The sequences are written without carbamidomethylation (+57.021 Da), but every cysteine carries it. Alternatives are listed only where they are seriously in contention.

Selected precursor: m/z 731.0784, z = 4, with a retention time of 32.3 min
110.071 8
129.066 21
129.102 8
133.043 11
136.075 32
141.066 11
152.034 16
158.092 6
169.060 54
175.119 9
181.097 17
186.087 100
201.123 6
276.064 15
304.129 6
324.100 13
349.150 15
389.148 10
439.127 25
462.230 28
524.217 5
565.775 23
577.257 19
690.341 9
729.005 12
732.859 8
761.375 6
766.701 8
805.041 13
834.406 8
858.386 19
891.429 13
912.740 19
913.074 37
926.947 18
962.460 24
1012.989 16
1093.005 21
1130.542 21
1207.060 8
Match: GQYCDICTAANSNKAHPASNAIDGTER
Conf.: firm
Modified residues: only the fixed ones | Molecular formula: C117H185N39O45S2 | Theoretical neutral mass: 2920.2828 Da | Mass error: +0.6 ppm | Backbone bonds with an ion: 16 of 26 | Observed mass: 2920.284 Da | Residues the ladder does not order: G1-Q2, T8-A9, S12-H16, P17-A18, S19-N20, G24-E26
Fragment annotation: b2 at 186.087, b2-NH3 at 169.060, y25^3 isotope at 913.074, immonium Y at 136.075, y4 at 462.230, internal-YCD at 439.127, y9 at 962.460, y11^2 at 565.775, y11 at 1130.542, y21^2 at 1093.005, y5 at 577.257, y25^3 at 912.740, y24^3 at 858.386, y18^2 at 926.947, y20^2 at 1012.989, b3 at 349.150, internal-CD at 276.064, internal-YC at 324.100, y23^3 at 805.041, y17^2 at 891.429, y21^3 at 729.005, immonium C(cam) at 133.043, internal-CDI at 389.148, y1 at 175.119, y6 at 690.341, immonium H at 110.071, y16^2 at 834.406, y22^3 at 766.701, y23^2 at 1207.060, y7 at 761.375, a2 at 158.092

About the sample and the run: Sampled organism(s): Homo sapiens. Conditions of this sample: method: strong cation exchange fractionation; extract: strong cation exchange peptide fraction; fraction: SCX fraction 5. Proteins were digested with trypsin. Fragmentation | HCD.